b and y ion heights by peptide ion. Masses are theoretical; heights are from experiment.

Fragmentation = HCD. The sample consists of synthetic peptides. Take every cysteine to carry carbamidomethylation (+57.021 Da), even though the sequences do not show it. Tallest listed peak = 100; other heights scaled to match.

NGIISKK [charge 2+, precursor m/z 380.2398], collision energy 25
- ion at 147.113, 12 (y1)
- ion at 172.072, 41 (b2)
- ion at 275.208, 9 (y2)
- ion at 285.156, 50 (b3)
- ion at 323.218, 19 (y6^2)
- ion at 362.240, 27 (y3)
- ion at 475.324, 100 (y4)
- ion at 588.408, 26 (y5)
- ion at 645.429, 41 (y6)

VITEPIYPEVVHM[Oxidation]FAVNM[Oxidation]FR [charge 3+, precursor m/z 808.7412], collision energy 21
- ion at 175.119, 3 (y1)
- ion at 213.160, 29 (b2)
- ion at 314.207, 10 (b3)
- ion at 443.250, 17 (b4)
- ion at 583.266, 2 (y4)
- ion at 691.839, 2 (y11^2)
- ion at 804.887, 19 (y13^2)
- ion at 886.418, 12 (y14^2)
- ion at 942.960, 4 (y15^2)
- ion at 991.487, 100 (y16^2)
- ion at 1047.475, 3 (y8)
- ion at 1056.008, 9 (y17^2)
- ion at 1106.532, 40 (y18^2)

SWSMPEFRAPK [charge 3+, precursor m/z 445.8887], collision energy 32
- ion at 147.113, 2 (y1)
- ion at 244.166, 4 (y2)
- ion at 274.119, 17 (b2)
- ion at 309.690, 3 (y5^2)
- ion at 315.203, 1 (y3)
- ion at 361.151, 2 (b3)
- ion at 374.211, 1 (y6^2)
- ion at 422.737, 100 (y7^2)
- ion at 471.304, 2 (y4)
- ion at 488.258, 6 (y8^2)
- ion at 531.774, 6 (y9^2)
- ion at 618.372, 22 (y5)
- ion at 624.813, 1 (y10^2)
- ion at 747.415, 16 (y6)
- ion at 844.468, 51 (y7)
- ion at 975.508, 1 (y8)
- ion at 1062.540, 1 (y9)

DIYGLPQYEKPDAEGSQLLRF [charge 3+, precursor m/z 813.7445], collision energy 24
- ion at 166.086, 5 (y1)
- ion at 229.118, 9 (b2)
- ion at 392.182, 3 (b3)
- ion at 435.271, 1 (y3)
- ion at 449.203, 26 (b4)
- ion at 562.287, 9 (b5)
- ion at 616.817, 2 (y11^2)
- ion at 680.865, 4 (y12^2)
- ion at 745.386, 3 (y13^2)
- ion at 820.468, 2 (y7)
- ion at 826.918, 5 (y14^2)
- ion at 939.473, 100 (y16^2)
- ion at 949.510, 2 (y8)
- ion at 996.015, 5 (y17^2)
- ion at 1024.526, 19 (y18^2)
- ion at 1106.058, 18 (y19^2)
- ion at 1232.627, 4 (y11)